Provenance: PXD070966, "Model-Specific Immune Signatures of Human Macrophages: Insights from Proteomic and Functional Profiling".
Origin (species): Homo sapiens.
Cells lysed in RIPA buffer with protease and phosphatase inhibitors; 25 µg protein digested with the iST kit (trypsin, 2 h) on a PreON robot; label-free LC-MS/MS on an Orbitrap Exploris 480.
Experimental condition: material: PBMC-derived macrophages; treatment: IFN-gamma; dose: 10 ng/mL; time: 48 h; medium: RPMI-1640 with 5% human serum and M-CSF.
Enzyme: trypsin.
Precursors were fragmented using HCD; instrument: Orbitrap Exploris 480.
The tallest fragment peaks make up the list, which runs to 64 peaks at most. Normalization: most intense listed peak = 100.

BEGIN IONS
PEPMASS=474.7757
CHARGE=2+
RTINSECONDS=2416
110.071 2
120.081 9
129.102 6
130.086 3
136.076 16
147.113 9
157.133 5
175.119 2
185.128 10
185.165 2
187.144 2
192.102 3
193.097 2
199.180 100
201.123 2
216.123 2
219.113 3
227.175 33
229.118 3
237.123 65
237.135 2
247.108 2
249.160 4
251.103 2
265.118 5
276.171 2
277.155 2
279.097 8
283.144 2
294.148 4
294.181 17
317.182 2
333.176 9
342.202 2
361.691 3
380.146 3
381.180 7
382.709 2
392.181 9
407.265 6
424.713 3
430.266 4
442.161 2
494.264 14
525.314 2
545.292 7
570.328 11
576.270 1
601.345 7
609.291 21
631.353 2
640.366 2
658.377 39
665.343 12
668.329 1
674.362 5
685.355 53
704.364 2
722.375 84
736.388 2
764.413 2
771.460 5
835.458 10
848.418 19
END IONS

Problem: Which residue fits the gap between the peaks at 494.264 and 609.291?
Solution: The gap equals 115.027 and corresponds to aspartate (D), which has a residue mass of 115.027.

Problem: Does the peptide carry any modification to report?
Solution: Reportable modification: yes; oxidation on M7.

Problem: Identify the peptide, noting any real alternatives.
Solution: LILDLSM[Oxidation]K
Confidence: almost certain, 99%

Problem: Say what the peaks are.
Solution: 129.102 [y1-H2O+] | 130.086 [y1-NH3+] | 147.113 [y1+] | 199.180 [a2+] | 201.123 [internal LS] | 227.175 [b2+] | 229.118 [internal LD] | 294.148 [y2+] | 317.182 [y3-CH4SO+] | 342.202 [internal ILD] | 361.691 [y6++] | 381.180 [y3+] | 430.266 [y4-CH4SO+] | 494.264 [y4+] | 545.292 [y5-CH4SO+] | 609.291 [y5+] | 658.377 [y6-CH4SO+] | 704.364 [y6-H2O+] | 722.375 [y6+] | 771.460 [y7-CH4SO+] | 835.458 [y7+]
Likely co-fragmented peptide: TYDYLFK, 2+, precursor 475.24. Ions: 265.118 [b2+] | 294.181 [y2+] | 380.146 [b3+] | 407.265 [y3+] | 570.328 [y4+] | 685.355 [y5+] | 848.418 [y6+]